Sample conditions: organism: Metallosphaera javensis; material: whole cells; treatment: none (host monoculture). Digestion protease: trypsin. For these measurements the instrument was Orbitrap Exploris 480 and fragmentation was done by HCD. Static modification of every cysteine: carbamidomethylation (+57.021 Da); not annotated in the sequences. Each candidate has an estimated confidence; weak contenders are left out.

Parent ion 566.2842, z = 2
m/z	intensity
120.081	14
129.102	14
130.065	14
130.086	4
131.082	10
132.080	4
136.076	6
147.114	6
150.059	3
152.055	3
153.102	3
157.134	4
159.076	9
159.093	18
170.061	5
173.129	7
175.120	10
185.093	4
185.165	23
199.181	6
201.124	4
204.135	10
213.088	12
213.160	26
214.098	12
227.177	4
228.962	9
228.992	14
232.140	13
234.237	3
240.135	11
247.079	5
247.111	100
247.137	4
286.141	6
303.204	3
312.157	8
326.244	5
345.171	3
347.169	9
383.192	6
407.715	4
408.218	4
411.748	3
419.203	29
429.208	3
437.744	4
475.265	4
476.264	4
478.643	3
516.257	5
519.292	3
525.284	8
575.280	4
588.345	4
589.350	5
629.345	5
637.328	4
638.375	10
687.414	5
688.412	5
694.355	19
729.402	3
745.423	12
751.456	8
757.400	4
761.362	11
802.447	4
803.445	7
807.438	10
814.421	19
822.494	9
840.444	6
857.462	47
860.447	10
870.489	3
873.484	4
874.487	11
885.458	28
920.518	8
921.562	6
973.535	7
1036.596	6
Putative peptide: RFDPLQGAPM (confident, 99%)
Molecular formula: C50H78N14O14S
Calculated mass: 1130.5543 Da
Precursor mass error: -0.4 ppm
Share of listed intensity explained: 33%
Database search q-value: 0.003
Order not shown by the fragments: R1-D3
Explained peaks:
mz,ion
150.059,y1
247.111,y2
419.203,b3
516.257,b4
629.345,b5
757.400,b6
814.421,b7
407.715,b7++
885.458,b8
729.402,a6
857.462,a8
120.081,immonium F
408.218,b7++ isotope